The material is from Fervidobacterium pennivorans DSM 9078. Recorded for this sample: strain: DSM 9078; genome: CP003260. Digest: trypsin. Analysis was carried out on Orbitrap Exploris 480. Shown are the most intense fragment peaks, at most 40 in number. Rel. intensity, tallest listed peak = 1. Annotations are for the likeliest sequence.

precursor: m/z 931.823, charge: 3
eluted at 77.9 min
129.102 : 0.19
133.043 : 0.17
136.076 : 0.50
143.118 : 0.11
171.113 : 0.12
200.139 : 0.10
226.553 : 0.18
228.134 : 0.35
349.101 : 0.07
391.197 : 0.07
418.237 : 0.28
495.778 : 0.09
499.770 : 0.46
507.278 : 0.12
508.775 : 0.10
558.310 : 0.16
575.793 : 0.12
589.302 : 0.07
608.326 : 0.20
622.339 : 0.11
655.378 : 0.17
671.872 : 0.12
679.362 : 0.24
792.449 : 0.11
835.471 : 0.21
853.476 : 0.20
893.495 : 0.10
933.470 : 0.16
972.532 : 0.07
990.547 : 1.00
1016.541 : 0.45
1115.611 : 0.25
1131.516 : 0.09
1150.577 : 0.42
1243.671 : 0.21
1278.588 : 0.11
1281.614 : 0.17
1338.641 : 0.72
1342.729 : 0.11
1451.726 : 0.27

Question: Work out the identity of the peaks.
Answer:
| m/z | ion |
|---|---|
| 507.278 | y5 |
| 608.326 | y6 +T |
| 679.362 | y7 +A |
| 792.449 | y8 +L |
| 893.495 | y9 +T |
| 990.547 | y10 +P |
| 495.778 | y10^2+ |
| 1150.577 | y11 +C(+57.02) |
| 575.793 | y11^2+ |
| 1281.614 | y12 +M |
| 1338.641 | y13 +G |
| 1451.726 | y14 +L |
| 171.113 | b2 +GI |
| 655.378 | b6 |
| 853.476 | b8 +PT |
| 1016.541 | b9 +Y |
| 508.775 | b9^2+ |
| 1115.611 | b10 +V |
| 558.310 | b10^2+ |
| 1243.671 | b11 +Q |
| 622.339 | b11^2+ |
| 1342.729 | b12 +V |
| 671.872 | b12^2+ |
| 129.102 | y1-H2O |
| 200.139 | y2-H2O |
| 972.532 | y10-H2O |
| 835.471 | b8-H2O |
| 418.237 | b8-H2O^2+ |
| 499.770 | b9-H2O^2+ |
| 143.118 | a2 |
| 228.134 | int VQ |
| 349.101 | int GMC(+57.02) |
| 391.197 | int YVQ |
| 589.302 | int PTYVQ |
| 133.043 | immonium C(cam) |
| 136.076 | immonium Y |

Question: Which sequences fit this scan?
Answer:
1. GIIKENPTYVQVLGMC(+57.02)PTLATTTSAK - 0.99

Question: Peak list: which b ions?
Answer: b2, b6, b8, b9, b10, b11 and b12.

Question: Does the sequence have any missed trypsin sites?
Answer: It contains 1, located after K4.

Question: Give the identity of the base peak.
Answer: Ion: y10. m/z: 990.547. Corresponds to the last 10 residues (PTLATTTSAK), charge 1+.